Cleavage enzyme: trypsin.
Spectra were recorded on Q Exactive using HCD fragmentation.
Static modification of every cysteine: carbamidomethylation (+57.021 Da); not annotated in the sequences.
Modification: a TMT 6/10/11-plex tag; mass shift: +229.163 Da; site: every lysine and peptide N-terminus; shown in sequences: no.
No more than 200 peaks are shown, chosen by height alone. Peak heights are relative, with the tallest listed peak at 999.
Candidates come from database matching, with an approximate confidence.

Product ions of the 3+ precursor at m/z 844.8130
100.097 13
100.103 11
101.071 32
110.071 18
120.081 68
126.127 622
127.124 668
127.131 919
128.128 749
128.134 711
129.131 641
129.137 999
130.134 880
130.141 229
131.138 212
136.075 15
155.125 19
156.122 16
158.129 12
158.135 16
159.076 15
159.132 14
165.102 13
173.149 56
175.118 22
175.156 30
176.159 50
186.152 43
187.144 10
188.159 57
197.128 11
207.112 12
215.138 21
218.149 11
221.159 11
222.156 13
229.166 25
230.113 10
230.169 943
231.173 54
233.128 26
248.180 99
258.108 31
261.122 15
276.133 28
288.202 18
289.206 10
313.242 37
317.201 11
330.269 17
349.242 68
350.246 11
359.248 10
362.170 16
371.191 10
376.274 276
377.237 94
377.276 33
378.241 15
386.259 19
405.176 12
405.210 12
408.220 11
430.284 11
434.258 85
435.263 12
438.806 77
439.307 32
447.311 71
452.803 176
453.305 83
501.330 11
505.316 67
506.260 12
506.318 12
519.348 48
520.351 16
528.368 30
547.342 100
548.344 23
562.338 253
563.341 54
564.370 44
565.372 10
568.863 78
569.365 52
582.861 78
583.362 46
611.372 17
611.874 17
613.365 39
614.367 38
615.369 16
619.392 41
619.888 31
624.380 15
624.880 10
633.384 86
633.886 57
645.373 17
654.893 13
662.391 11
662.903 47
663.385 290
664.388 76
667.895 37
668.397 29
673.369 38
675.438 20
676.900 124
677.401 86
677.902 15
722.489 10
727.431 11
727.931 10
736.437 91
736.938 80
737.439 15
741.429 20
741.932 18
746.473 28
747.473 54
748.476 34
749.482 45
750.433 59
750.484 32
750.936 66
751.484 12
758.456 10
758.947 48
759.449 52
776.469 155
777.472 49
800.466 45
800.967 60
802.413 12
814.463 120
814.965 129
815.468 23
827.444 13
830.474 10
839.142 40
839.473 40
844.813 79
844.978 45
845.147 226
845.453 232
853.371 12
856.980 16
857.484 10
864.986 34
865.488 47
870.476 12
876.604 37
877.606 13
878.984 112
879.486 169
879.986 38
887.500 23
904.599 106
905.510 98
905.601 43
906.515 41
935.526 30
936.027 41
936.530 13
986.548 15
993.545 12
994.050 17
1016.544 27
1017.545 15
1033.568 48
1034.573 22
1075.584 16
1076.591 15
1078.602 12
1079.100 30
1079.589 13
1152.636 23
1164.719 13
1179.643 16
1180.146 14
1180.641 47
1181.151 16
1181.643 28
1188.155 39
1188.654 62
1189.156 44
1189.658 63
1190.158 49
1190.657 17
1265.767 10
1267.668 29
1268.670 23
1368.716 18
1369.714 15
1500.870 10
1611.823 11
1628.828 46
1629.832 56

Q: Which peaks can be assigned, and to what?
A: y1 (376.274), y2 (505.316), y3 (562.338), y4 (663.385), y5 (776.469), y6 (905.510), y7 (1033.568), y8 (1180.641), y9 (1267.668), y10 (1368.716), y12 (1628.828), y13 2+ (993.545), y15 2+ (1078.602), b1 (377.237), b2 (434.258), b3 (547.342), b4 (904.599), b4 2+ (452.803), b5 2+ (501.330), b6 (1164.719), b6 2+ (582.861), b7 (1265.767), b7 2+ (633.384), b8 2+ (676.900), b9 2+ (750.433), b10 2+ (814.463), b11 2+ (878.984), b12 2+ (935.526), y1-NH3 (359.248), y4-H2O (645.373), y5-H2O (758.456), y5-NH3 (759.449), y6-H2O (887.500), y7-NH3 (1016.544), b7-H2O 2+ (624.380), b8-H2O 2+ (667.895), b9-H2O 2+ (741.429), b11-NH3 2+ (870.476), a1 (349.242), a3 (519.348), a4 (876.604), p-NH3 3+ (839.142), p 3+ (844.813), int. TG (159.076), int. LT-CO (187.144), int. LT-H2O (197.128), int. LT (215.138), int. QE-CO (230.113), int. PY-CO (233.128), int. QE (258.108), int. PY (261.122), int. FQ (276.133), int. PYT (362.170), int. QEL (371.191), int. FQE (405.176), int. GLK (528.368), immonium Q (101.071), immonium F (120.081), immonium Y (136.075), intact tag (230.169), tag reporter (126.127), tag reporter (127.124), tag reporter (127.131), tag reporter (128.128), tag reporter (128.134), tag reporter (129.131), tag reporter (129.137), tag reporter (130.134), tag reporter (130.141), tag reporter (131.138), intact tag iso1 (231.173), a1 iso1 (350.246), y1 iso1 (377.276), b1 iso1 (378.241), b2 iso1 (435.263), b4 2+ iso1 (453.305), y2 iso1 (506.318), a3 iso1 (520.351), b3 iso1 (548.344), y3 iso1 (563.341), b6 2+ iso1 (583.362), b7-H2O 2+ iso1 (624.880), b7 2+ iso1 (633.886), y4 iso1 (664.388), b8-H2O 2+ iso1 (668.397), b8 2+ iso1 (677.401), b8 2+ iso2 (677.902), b9-H2O 2+ iso1 (741.932), b9 2+ iso1 (750.936), y5 iso1 (777.472), b10 2+ iso1 (814.965), b10 2+ iso2 (815.468), p-NH3 3+ iso1 (839.473), p 3+ iso1 (845.147), a4 iso1 (877.606), b11 2+ iso1 (879.486), b11 2+ iso2 (879.986), b4 iso1 (905.601), y6 iso1 (906.515), b12 2+ iso1 (936.027), b12 2+ iso2 (936.530), y13 2+ iso1 (994.050), y7-NH3 iso1 (1017.545), y7 iso1 (1034.573), y15 2+ iso1 (1079.100), y8 iso1 (1181.643), y9 iso1 (1268.670), y10 iso1 (1369.714), y12 iso1 (1629.832)

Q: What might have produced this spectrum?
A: FGLKPYTSFQELTGEK
ID confidence: 99%

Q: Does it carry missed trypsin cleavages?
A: None.

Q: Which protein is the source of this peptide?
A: Prostaglandin G/H synthase 1 (Ptgs1, P22437), residues 472 to 487.

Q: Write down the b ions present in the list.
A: b1, b2, b3, b4, b5, b6, b7, b8, b9, b10, b11 and b12.